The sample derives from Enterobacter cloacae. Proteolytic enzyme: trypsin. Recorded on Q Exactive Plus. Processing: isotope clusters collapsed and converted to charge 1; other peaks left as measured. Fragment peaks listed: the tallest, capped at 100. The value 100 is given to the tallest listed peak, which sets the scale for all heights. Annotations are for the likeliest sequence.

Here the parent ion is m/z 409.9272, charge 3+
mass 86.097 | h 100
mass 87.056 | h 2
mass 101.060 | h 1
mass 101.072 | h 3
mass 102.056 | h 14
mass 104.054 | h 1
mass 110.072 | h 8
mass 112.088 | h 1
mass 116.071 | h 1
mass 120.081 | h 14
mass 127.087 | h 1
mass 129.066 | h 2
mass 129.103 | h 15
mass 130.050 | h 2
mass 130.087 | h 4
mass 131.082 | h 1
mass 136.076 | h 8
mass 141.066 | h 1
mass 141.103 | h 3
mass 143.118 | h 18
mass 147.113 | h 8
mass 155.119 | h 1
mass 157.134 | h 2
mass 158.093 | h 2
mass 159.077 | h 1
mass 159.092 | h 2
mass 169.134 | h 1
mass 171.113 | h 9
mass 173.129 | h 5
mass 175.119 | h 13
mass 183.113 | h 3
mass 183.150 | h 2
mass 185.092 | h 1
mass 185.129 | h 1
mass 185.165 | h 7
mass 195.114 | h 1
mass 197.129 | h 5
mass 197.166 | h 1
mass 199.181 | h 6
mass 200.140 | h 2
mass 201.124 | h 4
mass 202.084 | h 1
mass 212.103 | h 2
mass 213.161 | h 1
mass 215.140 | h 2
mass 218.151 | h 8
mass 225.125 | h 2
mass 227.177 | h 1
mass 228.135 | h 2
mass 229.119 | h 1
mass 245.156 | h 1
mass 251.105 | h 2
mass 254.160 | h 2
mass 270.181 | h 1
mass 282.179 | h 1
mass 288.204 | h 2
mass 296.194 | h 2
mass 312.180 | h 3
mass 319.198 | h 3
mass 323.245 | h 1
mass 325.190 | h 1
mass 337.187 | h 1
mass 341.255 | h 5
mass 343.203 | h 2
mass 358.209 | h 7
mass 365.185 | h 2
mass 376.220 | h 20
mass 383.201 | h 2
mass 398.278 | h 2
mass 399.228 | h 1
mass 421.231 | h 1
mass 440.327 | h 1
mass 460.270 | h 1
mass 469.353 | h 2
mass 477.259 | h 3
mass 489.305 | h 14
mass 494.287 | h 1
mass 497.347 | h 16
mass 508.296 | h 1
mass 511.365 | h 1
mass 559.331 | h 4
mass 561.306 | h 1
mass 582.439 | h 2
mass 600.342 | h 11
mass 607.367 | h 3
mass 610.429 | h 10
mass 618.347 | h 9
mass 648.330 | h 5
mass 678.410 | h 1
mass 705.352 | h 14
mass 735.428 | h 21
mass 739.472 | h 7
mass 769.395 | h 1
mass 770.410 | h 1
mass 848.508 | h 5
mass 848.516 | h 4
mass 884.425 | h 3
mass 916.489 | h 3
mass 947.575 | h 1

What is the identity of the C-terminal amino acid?
It is lysine (K).

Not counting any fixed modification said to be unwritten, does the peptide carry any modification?
No modification to report.

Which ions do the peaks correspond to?
| m/z | ion |
|---|---|
| 147.11 | y1 +K |
| 218.15 | y2 +A |
| 319.20 | y3 +T |
| 376.22 | y4 +G |
| 489.31 | y5 +I |
| 245.16 | y5^2+ |
| 618.35 | y6 +E |
| 341.26 | b3 +KLV |
| 440.33 | b4 +V |
| 497.35 | b5 +G |
| 610.43 | b6 +L |
| 739.47 | b7 +E |
| 129.10 | y1-18 |
| 130.09 | y1-17 |
| 200.14 | y2-18 |
| 201.12 | y2-17 |
| 358.21 | y4-18 |
| 600.34 | y6-18 |
| 323.25 | b3-18 |
| 469.35 | a5 |
| 582.44 | a6 |
| 131.08 | internal GT-28 |
| 141.07 | internal GT-18 |
| 143.12 | internal GL-28 |
| 159.08 | internal GT |
| 171.11 | internal GL |
| 185.17 | internal LV-28 |
| 213.16 | internal LV |
| 270.18 | internal VGL |
| 399.23 | internal VGLE |
| 86.10 | imm L/I |
| 102.06 | imm E |

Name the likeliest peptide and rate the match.
1. KLVVGLEIGTAK (prob. 0.99)

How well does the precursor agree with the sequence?
The calculated value is m/z 409.9272, and the resulting error is 0.0 ppm.